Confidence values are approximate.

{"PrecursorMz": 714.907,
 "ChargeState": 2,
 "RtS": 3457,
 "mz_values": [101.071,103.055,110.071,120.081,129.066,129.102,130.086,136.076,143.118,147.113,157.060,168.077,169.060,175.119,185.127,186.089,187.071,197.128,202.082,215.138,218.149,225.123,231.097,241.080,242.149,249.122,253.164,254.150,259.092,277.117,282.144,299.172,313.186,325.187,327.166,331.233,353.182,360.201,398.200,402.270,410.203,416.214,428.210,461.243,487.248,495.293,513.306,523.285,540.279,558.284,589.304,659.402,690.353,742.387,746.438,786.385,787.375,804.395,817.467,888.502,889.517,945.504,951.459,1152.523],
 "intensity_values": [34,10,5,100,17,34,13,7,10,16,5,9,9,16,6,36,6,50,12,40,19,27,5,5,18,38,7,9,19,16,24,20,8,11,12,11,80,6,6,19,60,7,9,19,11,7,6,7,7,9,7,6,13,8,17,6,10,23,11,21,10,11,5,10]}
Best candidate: EIQGIAASSGIAIAK
Reliability: 99%
Chemical formula: C62H109N17O21
Cleavages seen: 9 of 14
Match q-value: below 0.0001
Residues the ladder does not order: E1-G4, S9-I11
Annotated peaks: [(353.182, "b3-H2O"), (410.203, "b4-H2O"), (215.138, "a2"), (101.071, "imm Q"), (129.102, "y1-H2O"), (225.123, "b2-H2O"), (888.502, "y10"), (299.172, "internal-IQG"), (218.149, "y2"), (402.270, "y4"), (242.149, "internal-GIA"), (746.438, "y8"), (147.113, "y1"), (130.086, "y1-NH3"), (331.233, "y3"), (817.467, "y9"), (428.210, "b4"), (313.186, "internal-GIAA"), (523.285, "b5-H2O"), (659.402, "y7")]

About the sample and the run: Sample species: Priestia megaterium NBRC 15308 = ATCC 14581. Recorded for this sample: strain: NBRC 15308 (ATCC 14581). Proteins were cut into peptides with trypsin. The experiment used Q Exactive as its mass spectrometer.